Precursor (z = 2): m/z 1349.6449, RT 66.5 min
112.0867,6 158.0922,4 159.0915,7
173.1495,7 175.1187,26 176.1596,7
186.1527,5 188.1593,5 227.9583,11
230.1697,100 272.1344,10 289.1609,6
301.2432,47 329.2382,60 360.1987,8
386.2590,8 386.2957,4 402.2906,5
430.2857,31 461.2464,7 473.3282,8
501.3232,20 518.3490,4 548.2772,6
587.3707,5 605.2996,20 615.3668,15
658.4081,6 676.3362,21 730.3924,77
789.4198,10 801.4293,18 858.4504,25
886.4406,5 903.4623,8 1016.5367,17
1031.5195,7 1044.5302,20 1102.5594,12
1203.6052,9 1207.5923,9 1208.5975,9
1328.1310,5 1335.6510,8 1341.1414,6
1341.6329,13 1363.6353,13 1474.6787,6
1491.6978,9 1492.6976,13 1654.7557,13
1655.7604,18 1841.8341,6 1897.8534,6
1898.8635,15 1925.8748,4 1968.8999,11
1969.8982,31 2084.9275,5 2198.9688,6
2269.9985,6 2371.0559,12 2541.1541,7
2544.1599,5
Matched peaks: y1 +R = 175.12 | y2 +N = 289.16 | y3 +A = 360.20 | y4 +T = 461.25 | y5 +S = 548.28 | y6 +G = 605.30 | y7 +A = 676.34 | y8 +I = 789.42 | y9 +N = 903.46 | y10 +Q = 1031.52 | y11 +A = 1102.56 | y12 +T = 1203.61 | y13 +C[Carbamidomethyl] = 1363.64 | y14 +Q = 1491.70 | y15 +Y = 1654.76 | y17 +GW = 1897.85 | y18 +A = 1968.90 | b1 +[TMT6plex]-V = 329.24 | b2 +T = 430.29 | b3 +A = 501.32 | b4 +N = 615.37 | b5 +D = 730.39 | b6 +A = 801.43 | b7 +G = 858.45 | b8 +W = 1044.53 | b9 +Y = 1207.59 | b10 +Q = 1335.65 | y1-17 = 158.09 | y2-17 = 272.13 | y9-17 = 886.44 | y14-17 = 1474.68 | a1 = 301.24 | a2 = 402.29 | a3 = 473.33 | a4 = 587.37 | a8 = 1016.54 | prec-17^2+ = 1341.14 | immonium R-17 = 112.09 | immonium W = 159.09 | cleaved tag = 230.17 | b9 isotope = 1208.60 | prec-17^2+ isotope = 1341.63 | y14 isotope = 1492.70 | y15 isotope = 1655.76
Call: [TMT6plex]-VTANDAGWYQC[Carbamidomethyl]TAQNIAGSTANR
Est. probability: 99%
Mods: a TMT 6/10/11-plex tag on the N-terminus and carbamidomethylation on C11
Intensity explained: 83%
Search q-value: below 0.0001
From protein: Titin (sls, Q9I7U4)
Position in protein: 533-555
Organism: Drosophila melanogaster
Measured neutral mass: 2697.275 Da
Order not fixed by the main ion series: none

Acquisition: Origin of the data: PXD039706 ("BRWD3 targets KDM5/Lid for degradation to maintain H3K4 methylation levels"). Sample from Drosophila melanogaster. The sample: material: embryos; time: 18-24 h after egg laying; extract: anti-HA immunoprecipitation; mixed conditions: BRWD3-HA IP and Oregon-R control IP, 3 replicates each. The digest was prepared with trypsin. The peptide ions were fragmented by HCD; the mass spectrometer was Orbitrap Fusion.